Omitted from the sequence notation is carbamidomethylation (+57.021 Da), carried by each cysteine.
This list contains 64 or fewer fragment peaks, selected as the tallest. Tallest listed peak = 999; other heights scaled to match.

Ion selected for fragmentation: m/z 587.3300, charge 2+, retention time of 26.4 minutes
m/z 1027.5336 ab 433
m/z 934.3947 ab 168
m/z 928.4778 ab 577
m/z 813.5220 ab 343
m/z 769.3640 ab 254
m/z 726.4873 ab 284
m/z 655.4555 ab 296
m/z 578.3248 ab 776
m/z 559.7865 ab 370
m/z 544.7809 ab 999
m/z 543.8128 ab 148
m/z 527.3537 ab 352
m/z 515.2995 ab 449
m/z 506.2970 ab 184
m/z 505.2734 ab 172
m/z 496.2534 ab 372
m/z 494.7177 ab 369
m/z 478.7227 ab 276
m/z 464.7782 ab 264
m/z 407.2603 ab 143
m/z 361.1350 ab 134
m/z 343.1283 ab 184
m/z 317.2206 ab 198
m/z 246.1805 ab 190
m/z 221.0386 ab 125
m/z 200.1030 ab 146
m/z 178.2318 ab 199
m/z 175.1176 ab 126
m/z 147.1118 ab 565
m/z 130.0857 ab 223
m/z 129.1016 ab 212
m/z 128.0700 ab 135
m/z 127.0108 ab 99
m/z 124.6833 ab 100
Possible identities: {"SGTDSAKPLAVK": "very high, 99%"}
Modifications: none; Theoretical neutral mass: 1172.6401 Da; Error: +4.6 ppm; Explained intensity: 62%; Bonds covered: 10 of 11; Neutral mass: 1172.645 Da
Identified fragments: 578.3248 [prec-H2O++]; 928.4778 [b10]; 147.1118 [y1]; 515.2995 [y10++]; 1027.5336 [b11]; 527.3537 [y5]; 813.5220 [y8]; 655.4555 [y6]; 726.4873 [y7]; 464.7782 [y9++]; 130.0857 [y1-NH3]; 129.1016 [y1-H2O]; 317.2206 [y3]; 246.1805 [y2]; 506.2970 [y10-H2O++]; 343.1283 [b4-H2O]; 505.2734 [b11-H2O++]; 543.8128 [y11++]; 407.2603 [y8++]; 361.1350 [b4]

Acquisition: Digestion was done with trypsin. Note that the data were acquired on Orbitrap Fusion Lumos with HCD fragmentation.